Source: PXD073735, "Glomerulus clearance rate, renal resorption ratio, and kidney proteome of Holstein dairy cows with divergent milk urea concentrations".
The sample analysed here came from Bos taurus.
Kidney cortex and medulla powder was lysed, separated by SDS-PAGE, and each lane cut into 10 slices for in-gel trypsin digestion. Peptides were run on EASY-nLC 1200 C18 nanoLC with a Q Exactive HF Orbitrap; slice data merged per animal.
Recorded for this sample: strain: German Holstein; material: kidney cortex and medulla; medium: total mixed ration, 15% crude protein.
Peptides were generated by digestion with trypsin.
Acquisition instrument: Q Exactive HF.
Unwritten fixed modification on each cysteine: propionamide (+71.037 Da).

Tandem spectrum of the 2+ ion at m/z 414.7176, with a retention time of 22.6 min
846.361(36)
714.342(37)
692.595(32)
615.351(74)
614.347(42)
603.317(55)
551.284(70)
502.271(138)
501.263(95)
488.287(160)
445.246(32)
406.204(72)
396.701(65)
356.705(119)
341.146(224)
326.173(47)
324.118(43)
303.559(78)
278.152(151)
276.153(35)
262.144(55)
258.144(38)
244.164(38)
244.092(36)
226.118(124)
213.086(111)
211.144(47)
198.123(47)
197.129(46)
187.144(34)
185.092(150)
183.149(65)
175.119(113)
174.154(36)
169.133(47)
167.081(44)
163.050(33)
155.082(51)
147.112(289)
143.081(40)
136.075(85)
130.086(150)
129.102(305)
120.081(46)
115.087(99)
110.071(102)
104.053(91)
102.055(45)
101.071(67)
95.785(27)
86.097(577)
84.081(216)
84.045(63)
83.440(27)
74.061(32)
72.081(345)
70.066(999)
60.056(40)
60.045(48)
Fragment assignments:
ion	m/z
y1 +K	147.112
y2 +M	278.152
y4 +PI	488.287
y5 +D	603.317
b2 +PQ	226.118
b3 +D	341.146
b5 +PI	551.284
y1-H2O	129.102
y1-NH3	130.086
y6-NH3	714.342
b3-NH3	324.118
a2	198.123
precursor-NH3^2	406.204
internal PI-CO	183.149
internal DP-CO	185.092
internal PI	211.144
internal DP	213.086
internal QD	244.092
internal DPI	326.173
immonium P	70.066
immonium Q-NH3	84.045
immonium K-NH3	84.081
immonium L/I	86.097
immonium Q	101.071
immonium M	104.053
What it could be: {"PQDPIMK": "more likely than not, 80%", "something unlisted": "less likely, 20%"}
Precursor neutral mass: 827.421 Da